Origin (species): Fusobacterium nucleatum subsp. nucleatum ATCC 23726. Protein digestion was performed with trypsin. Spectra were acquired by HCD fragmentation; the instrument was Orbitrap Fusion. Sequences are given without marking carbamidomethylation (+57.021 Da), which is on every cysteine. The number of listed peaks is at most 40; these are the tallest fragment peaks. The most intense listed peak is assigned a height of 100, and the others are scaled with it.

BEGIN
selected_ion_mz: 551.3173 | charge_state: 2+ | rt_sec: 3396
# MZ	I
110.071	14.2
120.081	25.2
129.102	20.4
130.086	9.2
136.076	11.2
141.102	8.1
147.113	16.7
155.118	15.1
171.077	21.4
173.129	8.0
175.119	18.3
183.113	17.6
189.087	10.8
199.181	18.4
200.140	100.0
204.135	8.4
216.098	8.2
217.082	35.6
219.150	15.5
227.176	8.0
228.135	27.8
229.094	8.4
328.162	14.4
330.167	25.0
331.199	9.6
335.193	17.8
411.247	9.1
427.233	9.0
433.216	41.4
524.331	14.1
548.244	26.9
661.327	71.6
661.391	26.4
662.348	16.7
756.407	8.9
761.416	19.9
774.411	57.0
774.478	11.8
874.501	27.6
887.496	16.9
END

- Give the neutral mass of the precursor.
  It comes to 1100.620 Da, via (m/z − 1.00728) × 2.

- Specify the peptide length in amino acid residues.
  The peptide has 10 residues.

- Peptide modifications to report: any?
  No.

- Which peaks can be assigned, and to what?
  147.113,y1 +K
335.193,y3 +TS
662.348,y6 +NNV
761.416,y7 +V
874.501,y8 +L
228.135,b2 +NI
129.102,y1-H2O
130.086,y1-NH3
200.140,a2
328.162,internal VNN
427.233,internal VNNV

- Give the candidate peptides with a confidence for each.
  NILVNNVTSK (99%)
Probable second peptide in the scan: TDIILDNGSR (2+, m/z 552.29): y1 175.119, b2 217.082, b3 330.167, y4 433.216, y5 548.244, y6 661.327, y7 774.411, y8 887.496